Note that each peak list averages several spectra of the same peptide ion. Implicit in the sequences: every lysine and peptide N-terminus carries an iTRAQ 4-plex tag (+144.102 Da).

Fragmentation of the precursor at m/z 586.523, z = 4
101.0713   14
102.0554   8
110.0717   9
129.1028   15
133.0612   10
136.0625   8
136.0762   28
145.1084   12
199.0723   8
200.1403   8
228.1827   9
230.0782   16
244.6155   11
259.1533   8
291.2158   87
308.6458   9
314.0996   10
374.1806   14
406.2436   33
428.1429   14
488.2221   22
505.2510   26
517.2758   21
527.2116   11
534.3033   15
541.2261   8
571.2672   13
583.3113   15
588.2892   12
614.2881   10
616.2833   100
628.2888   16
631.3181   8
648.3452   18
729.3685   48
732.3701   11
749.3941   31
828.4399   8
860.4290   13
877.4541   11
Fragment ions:
- 101.0713: imm Q
- 102.0554: imm E
- 145.1084: whole tag
- 230.0782: int. DN
- 259.1533: b1
- 291.2158: y1
- 374.1806: b2
- 406.2436: y2
- 488.2221: b3
- 517.2758: y3-NH3
- 534.3033: y3
- 588.2892: a4
- 616.2833: b4
- 631.3181: y4-NH3
- 648.3452: y4
- 729.3685: b5
- 732.3701: y5-NH3
- 749.3941: y5
- 828.4399: b6
- 860.4290: y6-NH3
- 877.4541: y6
Assignment: NDNQLVS(ph)EDNIQTNQDK
How sure: very strong
Order not shown by the fragments: S7-I11

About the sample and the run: Source species: Plasmodium falciparum. The data were collected using HCD fragmentation.